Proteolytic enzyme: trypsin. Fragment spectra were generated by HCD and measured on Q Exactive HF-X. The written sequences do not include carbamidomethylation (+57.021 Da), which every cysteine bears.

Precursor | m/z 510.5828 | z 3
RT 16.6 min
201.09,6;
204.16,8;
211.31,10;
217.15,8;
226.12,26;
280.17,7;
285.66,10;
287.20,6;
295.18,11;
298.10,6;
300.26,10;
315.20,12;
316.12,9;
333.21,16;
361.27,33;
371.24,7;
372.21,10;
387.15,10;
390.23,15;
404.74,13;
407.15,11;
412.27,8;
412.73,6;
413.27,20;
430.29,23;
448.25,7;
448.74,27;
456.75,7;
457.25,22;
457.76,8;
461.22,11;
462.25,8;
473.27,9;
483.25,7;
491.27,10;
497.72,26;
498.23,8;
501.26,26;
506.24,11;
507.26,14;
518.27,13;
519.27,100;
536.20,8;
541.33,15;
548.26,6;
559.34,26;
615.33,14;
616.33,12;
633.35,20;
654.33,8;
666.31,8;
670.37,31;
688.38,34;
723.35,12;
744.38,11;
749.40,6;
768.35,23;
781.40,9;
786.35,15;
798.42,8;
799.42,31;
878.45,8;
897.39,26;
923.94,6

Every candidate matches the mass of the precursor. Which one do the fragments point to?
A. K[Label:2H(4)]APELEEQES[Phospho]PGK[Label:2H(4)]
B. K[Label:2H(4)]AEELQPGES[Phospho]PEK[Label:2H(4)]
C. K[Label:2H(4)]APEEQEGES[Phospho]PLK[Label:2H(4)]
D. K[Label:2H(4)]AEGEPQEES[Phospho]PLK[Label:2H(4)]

K[Label:2H(4)]AEGEPQEES[Phospho]PLK[Label:2H(4)], candidate D. Matched b and y ions stand at 1 for A, 3 for B, 2 for C and 9 for D.

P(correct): 0.99
Identified fragments: b2+ (204.16); internal PQ (226.12); internal EGE-H2O (298.10); b3-H2O+ (315.20); internal EGE (316.12); b3+ (333.21); y3+ (361.27); b4-H2O+ (372.21); internal QEE (387.15); b4+ (390.23); y4-H3PO4+ (430.29); y8-H3PO4++ (457.25); y8-NH3++ (497.72); b5-H2O+ (501.26); y8++ (506.24); b5+ (519.27); y5-H3PO4+ (559.34); b6+ (616.33); y6-H3PO4+ (688.38); b7+ (744.38); y6-H2O+ (768.35); y6+ (786.35); y7-NH3+ (897.39)